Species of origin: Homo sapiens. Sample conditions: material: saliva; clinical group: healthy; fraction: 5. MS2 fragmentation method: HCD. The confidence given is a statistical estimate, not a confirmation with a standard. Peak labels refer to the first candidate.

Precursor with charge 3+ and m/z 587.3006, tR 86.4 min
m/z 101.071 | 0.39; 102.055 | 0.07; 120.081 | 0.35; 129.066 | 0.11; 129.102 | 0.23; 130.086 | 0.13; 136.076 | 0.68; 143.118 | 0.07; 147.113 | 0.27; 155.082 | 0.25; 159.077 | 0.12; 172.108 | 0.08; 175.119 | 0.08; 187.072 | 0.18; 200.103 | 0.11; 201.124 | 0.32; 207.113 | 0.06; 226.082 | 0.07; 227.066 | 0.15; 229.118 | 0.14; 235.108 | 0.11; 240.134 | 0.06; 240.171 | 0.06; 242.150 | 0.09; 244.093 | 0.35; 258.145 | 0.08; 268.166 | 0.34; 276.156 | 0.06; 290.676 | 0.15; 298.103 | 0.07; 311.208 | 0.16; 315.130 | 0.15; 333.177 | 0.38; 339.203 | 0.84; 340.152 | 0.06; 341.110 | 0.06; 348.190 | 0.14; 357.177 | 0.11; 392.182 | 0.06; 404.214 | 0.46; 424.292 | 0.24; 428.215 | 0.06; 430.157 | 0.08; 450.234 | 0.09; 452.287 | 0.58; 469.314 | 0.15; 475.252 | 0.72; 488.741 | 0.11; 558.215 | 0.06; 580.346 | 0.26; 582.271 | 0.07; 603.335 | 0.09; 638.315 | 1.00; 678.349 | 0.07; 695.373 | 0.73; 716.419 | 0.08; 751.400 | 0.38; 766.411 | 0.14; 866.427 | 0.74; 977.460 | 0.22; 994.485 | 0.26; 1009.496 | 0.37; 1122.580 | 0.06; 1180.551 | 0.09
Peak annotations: imm(Q) at 101.07, imm(E) at 102.06, internal AG at 129.07, y1-18 at 129.10, y1-17 at 130.09, imm(Y) at 136.08, y1 at 147.11, b2 at 155.08, internal DA-28 at 159.08, internal AQ-28 at 172.11, internal DA at 187.07, internal AQ at 200.10, internal DL-28 at 201.12, internal YA-28 at 207.11, internal DL at 229.12, internal YA at 235.11, a3 at 240.17, internal LQ at 242.15, internal QD at 244.09, y2-18 at 258.15, b3 at 268.17, y2 at 276.16, a4 at 311.21, internal QDA at 315.13, y3 at 333.18, b4 at 339.20, internal LYA at 348.19, internal LQD at 357.18, internal DLY at 392.18, y4 at 404.21, a5 at 424.29, internal ALQD at 428.22, internal DAQD at 430.16, b5 at 452.29, y5 at 475.25, y9-18^2 at 488.74, b6 at 580.35, y6 at 638.32, b7-17 at 678.35, b7 at 695.37, y7 at 751.40, b8 at 766.41, y8 at 866.43, y9-17 at 977.46, y9 at 994.49, b10 at 1009.50, b11 at 1122.58, y11 at 1180.55
Leading candidate: PGLALQDAQDLYAAGEK (prob. 0.99)
Mods: none | Elemental formula: C77H122N20O27 | Matched intensity: 89% | From protein: Annexin A8 (ANXA8, P13928) | Residues the ladder does not order: P1-G2